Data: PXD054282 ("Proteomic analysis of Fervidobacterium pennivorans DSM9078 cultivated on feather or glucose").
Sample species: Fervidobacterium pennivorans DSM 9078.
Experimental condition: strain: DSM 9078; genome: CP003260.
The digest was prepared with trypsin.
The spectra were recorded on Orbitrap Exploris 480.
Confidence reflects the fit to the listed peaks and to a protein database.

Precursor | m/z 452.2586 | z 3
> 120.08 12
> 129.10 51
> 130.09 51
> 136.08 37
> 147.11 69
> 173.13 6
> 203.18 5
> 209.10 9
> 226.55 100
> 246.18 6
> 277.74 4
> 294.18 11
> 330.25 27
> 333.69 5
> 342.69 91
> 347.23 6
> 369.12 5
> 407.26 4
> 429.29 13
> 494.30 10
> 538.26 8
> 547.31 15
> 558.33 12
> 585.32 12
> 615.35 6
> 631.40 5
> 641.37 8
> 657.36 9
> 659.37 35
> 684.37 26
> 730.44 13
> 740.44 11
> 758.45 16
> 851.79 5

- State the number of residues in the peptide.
  It contains 11 residues.

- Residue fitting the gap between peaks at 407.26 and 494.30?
  The residue matching the gap of 87.04 is serine (S), residue mass 87.03.

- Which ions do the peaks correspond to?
  - F immonium, 120.08
- y1-H2O, 129.10
- y1-NH3, 130.09
- Y immonium, 136.08
- y1, 147.11
- y2, 294.18
- y3, 407.26
- y4, 494.30
- b5, 585.32
- y5, 657.36

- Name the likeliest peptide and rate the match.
  - KLVDELYSLFK, secure, 99%

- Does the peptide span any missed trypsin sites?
  1, after K1.

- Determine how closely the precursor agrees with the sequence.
  The computed m/z is 452.2587; the error is therefore -0.3 ppm.